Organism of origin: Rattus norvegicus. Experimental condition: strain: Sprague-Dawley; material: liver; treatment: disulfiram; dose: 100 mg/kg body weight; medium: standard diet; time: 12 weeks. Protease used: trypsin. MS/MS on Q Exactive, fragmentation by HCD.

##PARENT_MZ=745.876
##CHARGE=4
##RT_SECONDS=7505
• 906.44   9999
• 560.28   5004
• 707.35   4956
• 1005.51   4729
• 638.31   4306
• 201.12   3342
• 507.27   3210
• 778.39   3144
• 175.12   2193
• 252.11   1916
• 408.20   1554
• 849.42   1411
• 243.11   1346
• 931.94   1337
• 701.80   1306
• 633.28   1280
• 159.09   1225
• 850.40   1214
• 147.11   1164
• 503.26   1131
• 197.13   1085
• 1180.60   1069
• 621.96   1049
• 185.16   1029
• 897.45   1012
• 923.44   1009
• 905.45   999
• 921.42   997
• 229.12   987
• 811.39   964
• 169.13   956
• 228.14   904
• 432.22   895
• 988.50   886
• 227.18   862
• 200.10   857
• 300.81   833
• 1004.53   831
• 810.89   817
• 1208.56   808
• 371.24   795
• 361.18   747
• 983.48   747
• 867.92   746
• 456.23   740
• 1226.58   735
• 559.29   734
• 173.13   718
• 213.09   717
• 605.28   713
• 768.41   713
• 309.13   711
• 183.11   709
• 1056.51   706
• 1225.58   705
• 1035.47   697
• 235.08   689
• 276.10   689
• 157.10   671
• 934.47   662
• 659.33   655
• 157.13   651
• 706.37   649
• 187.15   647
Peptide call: NHGVVMPDANKENTLNQLVGAAFGAAGQ(deam)R (0.95)
Modifications: deamidation on Q28; Chemical formula: C126H202N40O42S; Theoretical neutral mass: 2979.4621 Da; Explained intensity: 64%; Cleavages seen: 20 of 28; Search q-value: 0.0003; Species: Rattus norvegicus; Neutral mass: 2979.475 Da; Residues whose order the peaks leave open: N1-H2, P7-A9, K11-L15, G27-Q28
Explained peaks:
mz,ion
157.10,int. GV
175.12,y1
200.10,int. GAA
213.09,int. PD
228.14,int. LN
235.08,b2-NH3
243.11,int. NQ
252.11,b2
309.13,b3
361.18,y3
408.20,b4
432.22,y4
503.26,y5
507.27,b5
560.28,y6
638.31,b6
659.33,b18(3+)
707.35,y7
778.39,y8
810.89,b15(2+)
811.39,b15(2+) 13C
849.42,y9
867.92,b16(2+)
906.44,y10
921.42,b9
923.44,b17-NH3(2+)
931.94,b17(2+)
1005.51,y11
1035.47,b10